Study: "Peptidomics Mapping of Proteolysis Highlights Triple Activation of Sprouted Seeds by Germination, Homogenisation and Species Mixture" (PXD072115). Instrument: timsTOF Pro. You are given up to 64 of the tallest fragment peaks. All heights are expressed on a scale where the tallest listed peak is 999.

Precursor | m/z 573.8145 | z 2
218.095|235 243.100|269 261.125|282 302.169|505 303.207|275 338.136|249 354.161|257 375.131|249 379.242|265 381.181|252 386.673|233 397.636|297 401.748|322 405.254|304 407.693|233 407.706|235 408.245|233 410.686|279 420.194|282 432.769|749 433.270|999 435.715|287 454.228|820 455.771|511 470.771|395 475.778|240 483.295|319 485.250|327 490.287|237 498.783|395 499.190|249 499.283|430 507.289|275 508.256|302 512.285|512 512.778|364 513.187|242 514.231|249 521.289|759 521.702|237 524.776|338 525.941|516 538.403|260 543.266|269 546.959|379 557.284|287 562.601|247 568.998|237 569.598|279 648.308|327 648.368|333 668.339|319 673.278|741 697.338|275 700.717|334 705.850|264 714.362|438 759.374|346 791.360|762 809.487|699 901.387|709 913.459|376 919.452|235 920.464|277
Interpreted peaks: 338.14 y3 +MTS; 791.36 y7; 919.45 y8 +K; 809.49 b7; 405.25 b7(2+); 470.77 b8(2+) +M; 521.29 b9(2+) +T; 512.29 b9-18(2+); 512.78 b9-17(2+)
Putative peptide: VKKPIENMTS [secure, 99%]
Molecular formula: C49H87N13O16S
Calculated mass: 1145.6114 Da
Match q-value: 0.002
Protein's organism: Cicer arietinum
Order taken from the database: V1-K2, P4-N7